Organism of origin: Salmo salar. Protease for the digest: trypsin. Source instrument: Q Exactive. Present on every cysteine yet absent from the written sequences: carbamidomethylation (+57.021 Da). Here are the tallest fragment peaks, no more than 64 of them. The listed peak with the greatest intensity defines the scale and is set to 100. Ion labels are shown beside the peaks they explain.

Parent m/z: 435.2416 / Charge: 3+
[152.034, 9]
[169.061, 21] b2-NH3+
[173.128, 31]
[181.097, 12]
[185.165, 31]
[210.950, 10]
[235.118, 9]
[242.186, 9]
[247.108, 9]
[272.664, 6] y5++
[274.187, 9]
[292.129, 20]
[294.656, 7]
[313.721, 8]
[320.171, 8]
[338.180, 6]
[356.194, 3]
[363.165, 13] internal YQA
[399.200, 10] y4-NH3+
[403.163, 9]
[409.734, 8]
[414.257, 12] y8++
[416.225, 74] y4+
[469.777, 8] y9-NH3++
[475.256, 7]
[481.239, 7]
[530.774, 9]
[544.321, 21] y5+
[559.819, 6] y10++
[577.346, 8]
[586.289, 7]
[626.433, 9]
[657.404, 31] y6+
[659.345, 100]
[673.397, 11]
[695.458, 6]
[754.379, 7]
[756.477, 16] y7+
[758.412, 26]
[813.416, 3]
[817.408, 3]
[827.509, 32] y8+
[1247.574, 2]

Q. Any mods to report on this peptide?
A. No modification to report.

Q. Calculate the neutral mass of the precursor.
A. 1302.703 Da [(m/z − 1.00728) × 3].

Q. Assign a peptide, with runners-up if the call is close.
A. GQYQAVLKPGSR, confident

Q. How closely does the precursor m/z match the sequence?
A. The theoretical value, m/z 435.2421, yields a relative error of -1.1 ppm.